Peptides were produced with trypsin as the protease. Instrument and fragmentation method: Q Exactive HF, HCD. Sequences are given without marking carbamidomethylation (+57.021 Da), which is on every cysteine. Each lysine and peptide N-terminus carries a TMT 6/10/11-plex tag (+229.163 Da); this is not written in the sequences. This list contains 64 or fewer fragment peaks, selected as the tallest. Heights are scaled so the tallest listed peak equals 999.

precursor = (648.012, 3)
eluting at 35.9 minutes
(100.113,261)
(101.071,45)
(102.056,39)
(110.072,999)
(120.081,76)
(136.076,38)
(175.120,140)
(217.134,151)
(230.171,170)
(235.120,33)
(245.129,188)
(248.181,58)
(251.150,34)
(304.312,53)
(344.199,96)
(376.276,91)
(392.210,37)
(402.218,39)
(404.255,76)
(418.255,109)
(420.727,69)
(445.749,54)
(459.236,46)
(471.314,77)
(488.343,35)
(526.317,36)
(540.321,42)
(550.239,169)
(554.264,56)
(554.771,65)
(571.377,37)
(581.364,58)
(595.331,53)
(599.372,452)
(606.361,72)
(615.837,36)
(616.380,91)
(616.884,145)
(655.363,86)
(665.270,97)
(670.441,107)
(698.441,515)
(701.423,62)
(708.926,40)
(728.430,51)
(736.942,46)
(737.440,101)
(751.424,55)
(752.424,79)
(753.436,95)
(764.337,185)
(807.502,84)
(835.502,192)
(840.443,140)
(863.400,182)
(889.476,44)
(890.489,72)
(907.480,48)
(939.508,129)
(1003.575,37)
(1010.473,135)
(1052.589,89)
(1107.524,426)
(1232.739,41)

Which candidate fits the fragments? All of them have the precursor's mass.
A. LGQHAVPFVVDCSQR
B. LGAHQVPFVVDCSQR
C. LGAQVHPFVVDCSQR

C, sequence LGAQVHPFVVDCSQR. The b and y ion matches total 11 for A, 12 for B and 14 for C.

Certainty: near certain
Marked peaks: {"175.120": "y1", "550.239": "y4", "665.270": "y5", "764.337": "y6", "863.400": "y7", "1010.473": "y8", "1107.524": "y9", "554.264": "y9++", "471.314": "b3", "599.372": "b4", "698.441": "b5", "835.502": "b6", "418.255": "b6++", "540.321": "b8++", "581.364": "b4-H2O", "571.377": "a4", "807.502": "a6", "217.134": "int(PF-CO)", "235.120": "int(HP)", "245.129": "int(PF)", "344.199": "int(PFV)", "101.071": "Q immonium", "110.072": "H immonium", "120.081": "F immonium", "230.171": "cleaved tag", "554.771": "y9++ isotope"}